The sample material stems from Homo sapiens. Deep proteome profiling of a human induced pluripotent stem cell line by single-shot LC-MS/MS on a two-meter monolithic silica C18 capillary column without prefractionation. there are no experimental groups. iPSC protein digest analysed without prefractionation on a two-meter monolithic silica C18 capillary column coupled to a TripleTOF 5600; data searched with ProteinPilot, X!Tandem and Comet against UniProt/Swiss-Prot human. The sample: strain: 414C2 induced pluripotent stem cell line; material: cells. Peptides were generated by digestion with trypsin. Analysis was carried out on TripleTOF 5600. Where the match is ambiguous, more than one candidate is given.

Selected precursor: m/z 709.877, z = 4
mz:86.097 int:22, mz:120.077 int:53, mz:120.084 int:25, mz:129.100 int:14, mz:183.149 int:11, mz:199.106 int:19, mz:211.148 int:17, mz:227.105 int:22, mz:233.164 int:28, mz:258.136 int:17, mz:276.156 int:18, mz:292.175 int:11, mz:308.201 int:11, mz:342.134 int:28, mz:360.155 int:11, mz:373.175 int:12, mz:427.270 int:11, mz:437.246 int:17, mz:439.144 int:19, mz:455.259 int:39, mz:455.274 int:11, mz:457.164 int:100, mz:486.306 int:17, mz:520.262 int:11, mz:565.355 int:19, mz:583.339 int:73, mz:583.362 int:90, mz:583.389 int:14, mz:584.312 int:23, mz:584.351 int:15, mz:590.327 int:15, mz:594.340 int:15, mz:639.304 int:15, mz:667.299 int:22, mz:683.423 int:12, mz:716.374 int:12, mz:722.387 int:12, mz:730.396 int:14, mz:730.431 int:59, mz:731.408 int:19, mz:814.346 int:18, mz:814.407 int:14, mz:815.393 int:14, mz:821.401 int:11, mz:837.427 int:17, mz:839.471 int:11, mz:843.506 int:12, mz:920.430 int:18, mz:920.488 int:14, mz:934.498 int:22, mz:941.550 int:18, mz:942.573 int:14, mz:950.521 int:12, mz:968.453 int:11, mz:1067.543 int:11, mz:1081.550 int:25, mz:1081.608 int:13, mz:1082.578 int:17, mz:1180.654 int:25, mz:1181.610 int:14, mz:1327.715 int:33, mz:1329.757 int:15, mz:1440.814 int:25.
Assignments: 86.097 is imm(L/I), 233.164 is a2, 276.156 is y2, 292.175 is y5 2+, 583.339 is y5, 722.387 is b6, 837.427 is b7, 843.506 is y7, 1081.550 is b9
Top hit: LFGFKEDPFVFIPEDDPLFPPIEK
Estimated probability: 90%
Modifications: none | Molecular formula: C140H198N26O37 | Calculated mass: 2835.4411 Da | Source protein: RNA cytosine C(5)-methyltransferase NSUN2 (NSUN2, Q08J23) | Protein positions: 512-535 | Species: Homo sapiens | Measured neutral mass: 2835.479 Da | Stretches of unproven order: L1-E6, P8-F9, V10-P17, L18-F19, P20-I22, E23-K24